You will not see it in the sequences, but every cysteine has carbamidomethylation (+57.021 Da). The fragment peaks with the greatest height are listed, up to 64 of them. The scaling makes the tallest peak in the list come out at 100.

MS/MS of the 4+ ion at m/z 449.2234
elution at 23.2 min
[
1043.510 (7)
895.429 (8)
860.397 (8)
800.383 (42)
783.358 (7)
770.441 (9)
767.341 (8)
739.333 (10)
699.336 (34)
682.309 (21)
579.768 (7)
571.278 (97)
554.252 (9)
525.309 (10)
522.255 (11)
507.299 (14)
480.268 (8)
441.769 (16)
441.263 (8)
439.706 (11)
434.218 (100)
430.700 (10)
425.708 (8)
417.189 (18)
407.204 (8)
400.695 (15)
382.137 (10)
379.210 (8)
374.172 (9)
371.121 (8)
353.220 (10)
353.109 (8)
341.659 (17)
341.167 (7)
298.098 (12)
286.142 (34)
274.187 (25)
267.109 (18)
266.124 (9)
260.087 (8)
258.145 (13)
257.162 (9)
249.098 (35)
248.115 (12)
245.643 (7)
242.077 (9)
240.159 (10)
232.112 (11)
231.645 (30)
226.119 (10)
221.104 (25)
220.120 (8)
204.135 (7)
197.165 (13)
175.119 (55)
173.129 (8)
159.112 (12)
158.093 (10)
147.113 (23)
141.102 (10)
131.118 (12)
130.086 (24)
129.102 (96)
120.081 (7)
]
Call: KLQHEDGSVTQHCVR 0.99
Modifications: only the fixed ones
Chemical formula: C73H120N26O25S
Calculated monoisotopic mass: 1792.8639 Da
Error: +0.4 ppm
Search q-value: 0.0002
Protein match: Deoxycytidylate deaminase, putative (TDE_2193, Q73KM4)
Protein positions: 69-83
Species: Treponema denticola
Measured neutral mass: 1792.864 Da
Order taken from the database: K1-H4, G7-S8
Annotated peaks: 434.218 y3; 571.278 y4; 175.119 y1; 800.383 y6; 249.098 HE-H2O internal; 699.336 y5; 286.142 y4++; 274.187 y2; 682.309 y5-NH3; 417.189 y3-NH3; 267.109 HE internal; 341.659 y5-NH3++; 400.695 y6++; 507.299 b4; 298.098 HC internal; 439.706 b8-NH3++; 522.255 y9++; 382.137 HED internal; 158.093 y1-NH3; 353.220 b3-NH3; 554.252 y4-NH3; 242.077 DGS-H2O internal; 266.124 QH internal; 257.162 y2-NH3; 379.210 LQH internal; 895.429 b8; 260.087 DGS internal; 783.358 y6-NH3; 1043.510 y9; 579.768 y10++; 245.643 b4-NH3++

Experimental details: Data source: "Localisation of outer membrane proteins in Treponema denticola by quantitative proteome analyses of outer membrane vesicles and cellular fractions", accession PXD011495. Sample source (organism): Treponema denticola ATCC 35405. Recorded for this sample: strain: ATCC 35405. Proteins were subjected to digestion with trypsin. Data were collected on Q Exactive.